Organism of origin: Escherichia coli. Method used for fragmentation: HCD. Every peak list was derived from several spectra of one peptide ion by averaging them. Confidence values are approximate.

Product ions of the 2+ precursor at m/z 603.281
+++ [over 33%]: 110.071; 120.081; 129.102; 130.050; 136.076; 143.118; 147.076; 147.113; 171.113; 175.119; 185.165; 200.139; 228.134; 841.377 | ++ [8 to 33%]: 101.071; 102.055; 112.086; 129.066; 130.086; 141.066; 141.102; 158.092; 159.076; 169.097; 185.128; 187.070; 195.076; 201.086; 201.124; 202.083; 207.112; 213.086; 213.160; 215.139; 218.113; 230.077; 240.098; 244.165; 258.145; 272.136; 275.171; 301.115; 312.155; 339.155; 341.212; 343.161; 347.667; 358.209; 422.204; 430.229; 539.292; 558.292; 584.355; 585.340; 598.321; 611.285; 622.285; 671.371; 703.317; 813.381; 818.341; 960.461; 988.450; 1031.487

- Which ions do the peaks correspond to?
  101.071 imm. Q, 102.055 imm. E, 112.086 imm. R-NH3, 120.081 imm. F, 129.066 y1-H2O, 130.050 y1-NH3, 147.076 y1, 201.086 y2-NH3, 218.113 y2, 272.136 b2, 347.667 b6-H2O++, 611.285 b5, 813.381 a7, 841.377 b7, 960.461 a8, 988.450 b8

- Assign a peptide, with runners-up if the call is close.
  1. RDPNQTEFAQ (99%)